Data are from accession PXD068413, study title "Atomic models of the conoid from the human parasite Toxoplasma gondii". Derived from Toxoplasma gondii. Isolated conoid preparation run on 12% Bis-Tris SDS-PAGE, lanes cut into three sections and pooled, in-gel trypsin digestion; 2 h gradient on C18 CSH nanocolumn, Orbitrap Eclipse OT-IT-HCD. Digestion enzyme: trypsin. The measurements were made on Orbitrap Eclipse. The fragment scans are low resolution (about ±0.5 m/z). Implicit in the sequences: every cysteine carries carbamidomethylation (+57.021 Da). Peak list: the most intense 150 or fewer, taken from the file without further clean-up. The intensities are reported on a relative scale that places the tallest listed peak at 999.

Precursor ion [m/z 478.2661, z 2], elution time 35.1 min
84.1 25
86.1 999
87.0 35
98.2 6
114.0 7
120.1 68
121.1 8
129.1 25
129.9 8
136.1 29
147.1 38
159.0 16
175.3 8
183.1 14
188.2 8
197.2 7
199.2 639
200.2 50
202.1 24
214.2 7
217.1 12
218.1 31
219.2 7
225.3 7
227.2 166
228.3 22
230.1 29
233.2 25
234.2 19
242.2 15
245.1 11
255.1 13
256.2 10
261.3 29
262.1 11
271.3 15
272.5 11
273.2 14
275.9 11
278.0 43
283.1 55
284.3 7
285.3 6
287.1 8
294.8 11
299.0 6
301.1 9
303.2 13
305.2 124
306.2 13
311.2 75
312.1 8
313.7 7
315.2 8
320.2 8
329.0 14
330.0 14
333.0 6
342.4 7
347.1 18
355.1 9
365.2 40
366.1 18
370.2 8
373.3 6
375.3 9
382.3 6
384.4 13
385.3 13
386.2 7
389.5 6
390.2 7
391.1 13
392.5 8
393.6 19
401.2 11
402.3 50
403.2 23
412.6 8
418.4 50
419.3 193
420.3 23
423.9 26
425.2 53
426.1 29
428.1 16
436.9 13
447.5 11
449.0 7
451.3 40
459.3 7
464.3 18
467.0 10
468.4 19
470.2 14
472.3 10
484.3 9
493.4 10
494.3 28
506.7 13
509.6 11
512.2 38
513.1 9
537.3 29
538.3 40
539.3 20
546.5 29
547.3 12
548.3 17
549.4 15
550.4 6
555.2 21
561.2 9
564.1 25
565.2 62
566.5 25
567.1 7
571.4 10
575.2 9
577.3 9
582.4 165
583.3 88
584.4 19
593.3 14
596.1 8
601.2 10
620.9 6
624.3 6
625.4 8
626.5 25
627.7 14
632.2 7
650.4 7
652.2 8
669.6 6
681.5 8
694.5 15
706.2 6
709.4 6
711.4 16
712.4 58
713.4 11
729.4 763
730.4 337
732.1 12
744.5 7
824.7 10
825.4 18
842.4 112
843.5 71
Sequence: IIFYNSAK
Match probability: 0.99
Modifications: none | Calculated monoisotopic mass: 954.5175 Da | Backbone bonds with an ion: 7 of 7 | Protein: CRAL/TRIO domain-containing protein (TGME49_297180, S8FEB8) | Position in protein: 484-491 | Taxon: Toxoplasma gondii | Residues the ladder does not order: none
Labelled peaks:
120.1,Imm-F
129.1,y1-H2O
136.1,Imm-Y
147.1,y1
199.2,a2
218.1,y2
227.2,b2
305.2,y3
365.2,y6^2
402.3,y4-NH3
419.3,y4
420.3,y4 isotope
537.3,b4
582.4,y5
712.4,y6-NH3
713.4,y6-NH3 isotope
729.4,y6
730.4,y6 isotope
842.4,y7
843.5,y7 isotope